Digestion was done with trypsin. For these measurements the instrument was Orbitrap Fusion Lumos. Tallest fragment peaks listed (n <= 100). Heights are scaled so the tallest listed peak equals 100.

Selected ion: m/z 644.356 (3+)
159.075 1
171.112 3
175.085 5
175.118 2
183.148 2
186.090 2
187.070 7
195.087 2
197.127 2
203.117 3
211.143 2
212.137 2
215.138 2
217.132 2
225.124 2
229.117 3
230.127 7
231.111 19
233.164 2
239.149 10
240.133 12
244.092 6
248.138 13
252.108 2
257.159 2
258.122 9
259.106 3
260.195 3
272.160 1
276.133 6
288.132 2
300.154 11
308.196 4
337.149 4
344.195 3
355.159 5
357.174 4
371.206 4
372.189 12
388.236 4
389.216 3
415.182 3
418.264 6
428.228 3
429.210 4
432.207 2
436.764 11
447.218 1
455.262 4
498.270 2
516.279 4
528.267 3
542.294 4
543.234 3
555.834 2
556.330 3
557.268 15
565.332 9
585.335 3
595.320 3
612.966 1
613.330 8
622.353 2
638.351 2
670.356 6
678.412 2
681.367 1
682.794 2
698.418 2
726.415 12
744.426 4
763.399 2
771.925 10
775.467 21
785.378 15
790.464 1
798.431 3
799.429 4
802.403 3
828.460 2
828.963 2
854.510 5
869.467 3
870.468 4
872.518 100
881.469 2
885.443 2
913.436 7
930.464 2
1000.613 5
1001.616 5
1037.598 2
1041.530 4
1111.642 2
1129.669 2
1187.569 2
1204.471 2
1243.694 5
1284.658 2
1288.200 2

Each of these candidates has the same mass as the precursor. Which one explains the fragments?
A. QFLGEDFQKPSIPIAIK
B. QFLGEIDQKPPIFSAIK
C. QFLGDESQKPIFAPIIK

Pick B, QFLGEIDQKPPIFSAIK. b and y ions matched in the spectrum: 5 for A, 15 for B and 5 for C.

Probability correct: 99%
Fragment ions:
ion	m/z
internal SA	159.075
internal LG	171.112
internal PI-CO	183.148
internal GE	187.070
internal PI	211.143
internal ID	229.117
internal DQ	244.092
a2+	248.138
internal QK	257.159
b2-H2O+	258.122
b2-NH3+	259.106
y2+	260.195
internal SAI	272.160
b2+	276.133
internal LGE	300.154
internal PPI	308.196
internal IDQ	357.174
b3-H2O+	371.206
b3-NH3+	372.189
y7++	388.236
b3+	389.216
internal GEID	415.182
y4+	418.264
b4-H2O+	428.228
b4-NH3+	429.210
y8++	436.764
internal FLGE	447.218
internal PPIF	455.262
internal PIFSA	516.279
internal PPIFS	542.294
y10-H2O++	555.834
y10-NH3++	556.330
b5-H2O+	557.268
y5+	565.332
internal PPIFSA	613.330
y11++	622.353
precursor-H2O+++	638.351
b6-H2O+	670.356
y6+	678.412
y14++	771.925
y7+	775.467
b7-H2O+	785.378
y15++	828.460
y15++ isotope	828.963
y8-H2O+	854.510
y8+	872.518
b8-H2O+	913.436
y9+	1000.613
y9+ isotope	1001.616
b9-H2O+	1041.530
y10-NH3+	1111.642
y11+	1243.694